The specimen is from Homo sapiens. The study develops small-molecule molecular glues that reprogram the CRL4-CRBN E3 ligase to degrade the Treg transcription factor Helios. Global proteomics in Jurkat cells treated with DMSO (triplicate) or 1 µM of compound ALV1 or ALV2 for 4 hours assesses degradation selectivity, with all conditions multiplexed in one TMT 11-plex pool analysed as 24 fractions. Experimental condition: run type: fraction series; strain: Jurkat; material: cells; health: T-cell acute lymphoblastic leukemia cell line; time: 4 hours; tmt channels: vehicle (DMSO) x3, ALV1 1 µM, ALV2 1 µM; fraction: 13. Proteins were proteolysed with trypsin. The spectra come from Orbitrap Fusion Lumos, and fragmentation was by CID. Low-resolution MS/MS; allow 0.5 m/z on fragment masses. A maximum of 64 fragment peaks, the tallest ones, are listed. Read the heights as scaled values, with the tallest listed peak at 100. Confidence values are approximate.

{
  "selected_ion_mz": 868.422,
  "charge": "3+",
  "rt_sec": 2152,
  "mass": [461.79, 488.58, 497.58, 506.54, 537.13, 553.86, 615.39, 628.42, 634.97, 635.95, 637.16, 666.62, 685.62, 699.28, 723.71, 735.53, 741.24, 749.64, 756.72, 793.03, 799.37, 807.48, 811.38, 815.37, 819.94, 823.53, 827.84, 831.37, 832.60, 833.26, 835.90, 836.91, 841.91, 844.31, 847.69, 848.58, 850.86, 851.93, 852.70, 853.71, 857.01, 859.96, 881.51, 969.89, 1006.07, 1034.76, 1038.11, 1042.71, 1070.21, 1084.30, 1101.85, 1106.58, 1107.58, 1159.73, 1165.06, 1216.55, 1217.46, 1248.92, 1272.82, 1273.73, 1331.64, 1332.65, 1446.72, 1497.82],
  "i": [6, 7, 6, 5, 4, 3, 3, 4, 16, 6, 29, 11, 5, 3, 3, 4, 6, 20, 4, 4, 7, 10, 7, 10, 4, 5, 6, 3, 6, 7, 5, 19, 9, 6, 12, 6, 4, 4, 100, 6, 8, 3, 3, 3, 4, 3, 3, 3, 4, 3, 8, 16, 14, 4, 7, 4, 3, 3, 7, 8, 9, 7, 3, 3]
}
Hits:
1. (+229.16)-ASLNHSTAFNPQPQSQM(+15.99)QDTR: 99%
Intensity explained: 44%; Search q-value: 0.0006; Precursor neutral mass: 2602.244 Da
Peaks accounted for:
m/z 615.39: b4
m/z 637.16: b10²⁺
m/z 666.62: y11²⁺ or y5
m/z 685.62: b11²⁺
m/z 723.71: y12²⁺
m/z 735.53: b5-NH3
m/z 749.64: b12²⁺
m/z 832.60: y14²⁺
m/z 852.70: b14-H2O²⁺
m/z 881.51: y7
m/z 1106.58: y9
m/z 1272.82: b10
m/z 1331.64: y11
m/z 1332.65: y11 iso1
m/z 1497.82: b12